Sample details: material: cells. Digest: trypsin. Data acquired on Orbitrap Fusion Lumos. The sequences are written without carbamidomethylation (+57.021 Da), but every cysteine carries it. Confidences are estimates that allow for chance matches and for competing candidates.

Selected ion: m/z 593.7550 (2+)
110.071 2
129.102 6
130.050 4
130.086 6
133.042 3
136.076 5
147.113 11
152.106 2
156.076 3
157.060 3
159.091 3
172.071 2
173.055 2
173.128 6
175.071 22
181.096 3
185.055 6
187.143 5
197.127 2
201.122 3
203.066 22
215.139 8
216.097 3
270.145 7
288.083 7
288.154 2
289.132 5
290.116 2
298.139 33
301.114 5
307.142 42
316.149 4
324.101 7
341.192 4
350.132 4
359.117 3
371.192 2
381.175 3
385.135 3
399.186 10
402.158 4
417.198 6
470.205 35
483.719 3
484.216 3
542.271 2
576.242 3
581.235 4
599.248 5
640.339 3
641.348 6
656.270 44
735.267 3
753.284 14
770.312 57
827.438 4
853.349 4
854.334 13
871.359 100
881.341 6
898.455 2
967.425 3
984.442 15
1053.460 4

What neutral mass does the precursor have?
It comes to 1185.495 Da, via (m/z − 1.00728) × 2.

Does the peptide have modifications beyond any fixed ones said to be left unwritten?
Modifications to report: none.

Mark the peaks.
129.10 [y1-18]; 130.09 [y1-17]; 133.04 [Imm-C(cam)]; 136.08 [Imm-Y]; 147.11 [y1]; 172.07 [int NG]; 173.13 [int SL-28]; 175.07 [a2]; 185.06 [b2-18]; 187.14 [int LT-28]; 197.13 [int LT-18]; 201.12 [int SL]; 203.07 [b2]; 215.14 [int LT]; 216.10 [int TN]; 288.15 [a3]; 289.13 [y2-18]; 290.12 [y2-17]; 298.14 [b3-18]; 301.11 [int NGE]; 307.14 [y2]; 316.15 [b3]; 324.10 [int YC]; 350.13 [int GEY]; 399.19 [b4-18]; 402.16 [int TNGE]; 417.20 [b4]; 470.21 [y3]; 483.72 [y8-18^2]; 484.22 [y8-17^2]; 581.24 [y4-18]; 599.25 [y4]; 656.27 [y5]; 753.28 [y6-17]; 770.31 [y6]; 853.35 [y7-18]; 854.33 [y7-17]; 871.36 [y7]; 967.43 [y8-17]; 984.44 [y8]; 1053.46 [y9-18]

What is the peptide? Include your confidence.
{"DSLTNGEYCK": "99%"}

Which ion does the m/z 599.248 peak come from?
You are looking at y4 at m/z 599.248, which corresponds to the last 4 residues (EYCK), charge 1+.